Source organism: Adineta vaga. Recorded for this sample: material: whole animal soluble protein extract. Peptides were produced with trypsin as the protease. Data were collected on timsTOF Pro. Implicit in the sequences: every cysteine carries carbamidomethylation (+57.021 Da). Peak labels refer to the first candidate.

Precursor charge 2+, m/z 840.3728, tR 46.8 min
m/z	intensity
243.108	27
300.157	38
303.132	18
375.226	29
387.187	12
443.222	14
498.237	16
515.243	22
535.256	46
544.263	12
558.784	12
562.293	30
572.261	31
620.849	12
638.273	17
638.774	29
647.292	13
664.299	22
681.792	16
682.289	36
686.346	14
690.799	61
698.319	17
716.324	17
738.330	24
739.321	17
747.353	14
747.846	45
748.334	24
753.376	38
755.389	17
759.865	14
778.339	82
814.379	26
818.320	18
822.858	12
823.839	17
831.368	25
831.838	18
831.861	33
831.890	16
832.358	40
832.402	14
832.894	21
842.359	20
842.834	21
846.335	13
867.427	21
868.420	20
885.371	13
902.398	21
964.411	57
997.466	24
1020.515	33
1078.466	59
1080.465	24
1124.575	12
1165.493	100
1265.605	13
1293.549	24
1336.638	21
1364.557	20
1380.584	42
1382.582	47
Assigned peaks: y3 +LN[+0.9840]K = 375.226, y4 +C = 535.256, y5 +E = 664.299, y6 +N = 778.339, y7 +W = 964.411, y8 +N = 1078.466, y9 +S = 1165.493, y10 +Q = 1293.549, y10++ = 647.292, y11 +S = 1380.584, y11++ = 690.799, b3 +DAI = 300.157, b4 +S = 387.187, b5 +Q = 515.243, b7 +SN = 716.324, b8 +W = 902.398, y10-H2O++ = 638.273, y10-NH3++ = 638.774, y11-H2O++ = 681.792, y11-NH3++ = 682.289, y12-H2O++ = 738.330, b7-H2O = 698.319, b8-NH3 = 885.371, precursor-H2O++ = 831.368, precursor-NH3++ = 831.861, int SQS = 303.132, precursor-NH3++ isotope = 832.358
Peptide call: DAISQSNWNECLN[+0.9840]K (confidence 95%)
Elemental formula: C69H106N20O27S; Calculated monoisotopic mass: 1678.7257 Da; Backbone bonds with an ion: 9 of 13; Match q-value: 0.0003; Neutral mass: 1678.731 Da; Order not shown by the fragments: D1-I3, L12-K14